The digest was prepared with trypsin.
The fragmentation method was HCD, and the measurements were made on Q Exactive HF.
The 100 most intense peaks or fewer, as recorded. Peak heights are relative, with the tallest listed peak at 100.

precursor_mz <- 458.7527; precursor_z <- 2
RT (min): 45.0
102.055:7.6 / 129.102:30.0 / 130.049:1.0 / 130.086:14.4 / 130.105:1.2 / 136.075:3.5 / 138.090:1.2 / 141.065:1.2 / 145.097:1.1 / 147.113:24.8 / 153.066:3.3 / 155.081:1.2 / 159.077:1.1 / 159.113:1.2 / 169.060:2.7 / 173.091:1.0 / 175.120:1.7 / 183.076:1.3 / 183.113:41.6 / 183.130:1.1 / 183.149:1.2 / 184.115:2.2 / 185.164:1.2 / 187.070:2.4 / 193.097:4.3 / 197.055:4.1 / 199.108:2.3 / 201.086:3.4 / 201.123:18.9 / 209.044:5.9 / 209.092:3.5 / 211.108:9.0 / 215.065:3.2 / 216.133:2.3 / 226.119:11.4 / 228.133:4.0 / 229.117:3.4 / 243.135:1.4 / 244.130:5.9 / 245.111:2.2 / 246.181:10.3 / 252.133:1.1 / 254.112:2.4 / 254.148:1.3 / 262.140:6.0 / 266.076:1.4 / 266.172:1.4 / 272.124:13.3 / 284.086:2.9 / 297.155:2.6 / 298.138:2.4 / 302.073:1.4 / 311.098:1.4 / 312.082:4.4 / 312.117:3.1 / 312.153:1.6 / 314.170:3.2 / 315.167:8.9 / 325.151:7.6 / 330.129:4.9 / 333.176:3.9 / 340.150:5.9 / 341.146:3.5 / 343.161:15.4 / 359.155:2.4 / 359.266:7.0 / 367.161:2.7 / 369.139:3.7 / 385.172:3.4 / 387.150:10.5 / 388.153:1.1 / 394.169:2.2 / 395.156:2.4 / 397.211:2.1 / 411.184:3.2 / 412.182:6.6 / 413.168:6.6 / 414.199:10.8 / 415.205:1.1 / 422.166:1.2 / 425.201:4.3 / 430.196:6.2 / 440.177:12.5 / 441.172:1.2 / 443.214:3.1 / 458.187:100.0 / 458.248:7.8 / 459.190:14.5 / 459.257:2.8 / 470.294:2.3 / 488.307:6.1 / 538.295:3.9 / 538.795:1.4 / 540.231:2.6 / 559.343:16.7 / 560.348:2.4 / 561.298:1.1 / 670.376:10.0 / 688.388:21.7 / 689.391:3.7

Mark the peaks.
102.055 a1, 129.102 y1-H2O, 130.086 y1-NH3, 130.105 y1-H2O iso1, 147.113 y1, 201.123 a2, 211.108 b2-H2O, 229.117 b2, 246.181 y2, 312.117 internal EAE-H2O, 314.170 internal AEL, 330.129 internal EAE, 340.150 b3-H2O, 359.266 y3, 411.184 b4-H2O, 443.214 internal EAEL, 470.294 y4-H2O, 488.307 y4, 540.231 b5-H2O, 559.343 y5, 560.348 y5 iso1, 670.376 y6-H2O, 688.388 y6, 689.391 y6 iso1

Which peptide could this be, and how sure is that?
EVEAELVK (99%)

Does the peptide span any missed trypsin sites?
It has none.

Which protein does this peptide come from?
DNA-binding protein (BSQ49_06435, A0A3S6QQ97, Liquorilactobacillus hordei), residues 38 to 45.

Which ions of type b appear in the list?
b2.

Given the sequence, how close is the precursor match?
The mass error is -0.5 ppm, as the calculated m/z is 458.7529.